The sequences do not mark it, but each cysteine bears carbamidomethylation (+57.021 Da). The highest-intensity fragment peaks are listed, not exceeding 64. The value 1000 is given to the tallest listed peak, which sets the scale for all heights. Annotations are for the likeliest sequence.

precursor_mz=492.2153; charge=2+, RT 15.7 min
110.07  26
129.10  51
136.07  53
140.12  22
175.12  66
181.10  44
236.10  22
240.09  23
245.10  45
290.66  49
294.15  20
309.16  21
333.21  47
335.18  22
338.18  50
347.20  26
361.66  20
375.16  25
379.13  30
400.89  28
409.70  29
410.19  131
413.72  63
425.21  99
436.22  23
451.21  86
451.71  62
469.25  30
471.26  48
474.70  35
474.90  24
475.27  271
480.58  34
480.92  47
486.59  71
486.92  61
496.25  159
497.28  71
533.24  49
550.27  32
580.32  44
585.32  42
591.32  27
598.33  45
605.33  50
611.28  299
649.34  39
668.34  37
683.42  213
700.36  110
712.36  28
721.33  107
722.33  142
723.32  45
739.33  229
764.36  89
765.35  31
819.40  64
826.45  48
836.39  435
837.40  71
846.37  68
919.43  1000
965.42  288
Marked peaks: 136.07: immonium Y, 175.12: y1, 181.10: b2-CH4SO, 245.10: b2, 309.16: b3-CH4SO, 338.18: y2, 361.66: y6-NH3²⁺, 425.21: y3, 496.25: y4, 611.28: y5, 739.33: y6, 836.39: y7
Plausible peptides:
1) M[Oxidation]PQDASYR - 0.99
Monoisotopic mass: 982.4178 Da
Intensity explained: 27%
Protein match: NADH dehydrogenase (Ubiquinone) 13 kDa B subunit (ND-13B, Q9VTB4)
Residues: 38-45
Precursor neutral mass: 982.416 Da
Residues the ladder does not order: none

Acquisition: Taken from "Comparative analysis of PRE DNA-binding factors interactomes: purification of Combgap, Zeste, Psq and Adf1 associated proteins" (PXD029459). The sample material stems from Drosophila melanogaster. Sample conditions: strain: S2 cells; material: nuclear extract; extract: immunoprecipitation eluate. The enzyme used for digestion was trypsin. The experiment used Orbitrap Fusion Lumos as its mass spectrometer.